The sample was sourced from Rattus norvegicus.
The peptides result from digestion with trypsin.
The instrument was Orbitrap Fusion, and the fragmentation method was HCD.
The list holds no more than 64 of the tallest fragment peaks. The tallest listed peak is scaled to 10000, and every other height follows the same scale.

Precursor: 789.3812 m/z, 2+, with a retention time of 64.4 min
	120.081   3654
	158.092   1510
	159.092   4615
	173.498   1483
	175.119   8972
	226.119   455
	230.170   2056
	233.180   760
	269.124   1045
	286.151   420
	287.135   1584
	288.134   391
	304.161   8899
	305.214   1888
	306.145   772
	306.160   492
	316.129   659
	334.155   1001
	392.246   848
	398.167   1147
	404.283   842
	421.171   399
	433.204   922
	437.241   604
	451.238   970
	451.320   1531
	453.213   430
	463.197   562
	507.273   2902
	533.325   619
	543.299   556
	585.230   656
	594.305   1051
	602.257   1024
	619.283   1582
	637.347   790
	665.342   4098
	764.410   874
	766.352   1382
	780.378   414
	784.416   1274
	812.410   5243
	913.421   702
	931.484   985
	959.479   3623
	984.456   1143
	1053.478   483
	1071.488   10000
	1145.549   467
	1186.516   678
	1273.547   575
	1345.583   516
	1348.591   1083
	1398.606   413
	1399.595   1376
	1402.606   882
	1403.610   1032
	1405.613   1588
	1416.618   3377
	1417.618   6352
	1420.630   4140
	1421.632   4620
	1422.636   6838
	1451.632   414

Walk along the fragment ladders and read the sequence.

The precursor at m/z 789.3812 with charge 2+ has a neutral mass of 1576.748 Da.

y series (read from the C-terminus; start 19.018, water plus a proton):
y1 175.119: +156.101 = R
y2 304.161: +129.042 = E
y3 433.204: +129.043 = E
y4 619.283: +186.079 = W
y5 766.352: +147.069 = F
y6 913.421: +147.069 = F
y7 984.456: +71.035 = A
y8 1071.488: +87.032 = S
y9 1186.516: +115.028 = D
Remaining mass between the last y ion and MH+: 391.24 = S with the terminal +304.21

The b series goes from the N-terminus, and its starting value is a proton (1.007):
b1 392.246: +391.239 = S with the terminal +304.21
b2 507.273: +115.027 = D
b3 594.305: +87.032 = S
b4 665.342: +71.037 = A
b5 812.410: +147.068 = F
b6 959.479: +147.069 = F
b7 1145.549: +186.070 = W
Interval from the last b ion to the full peptide (MH+ less H2O): 414.20 = an unresolved gap

Answer: the peptide is (+304.21)-SDSAFFWEER, with calculated mass 1576.748 Da.

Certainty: 0.99
Peak labels: imm(F) at 120.08, y1-NH3 at 158.09, imm(W) at 159.09, y1 at 175.12, y2-H2O at 286.15, y2-NH3 at 287.14, int(WE-CO) at 288.13, y2 at 304.16, whole tag at 305.21, int(SAF) at 306.15, int(FW-CO) at 306.16, int(WE) at 316.13, int(FW) at 334.16, b1 at 392.25, int(DSAF) at 421.17, y3 at 433.20, int(SAFF) at 453.21, int(FWE) at 463.20, b2 at 507.27, b3 at 594.31, y4-NH3 at 602.26, y4 at 619.28, a4 at 637.35, b4 at 665.34, y5 at 766.35, prec-H2O(2+) at 780.38, a5 at 784.42, b5 at 812.41, y6 at 913.42, a6 at 931.48, b6 at 959.48, y7 at 984.46, y8-H2O at 1053.48, y8 at 1071.49, b7 at 1145.55, y9 at 1186.52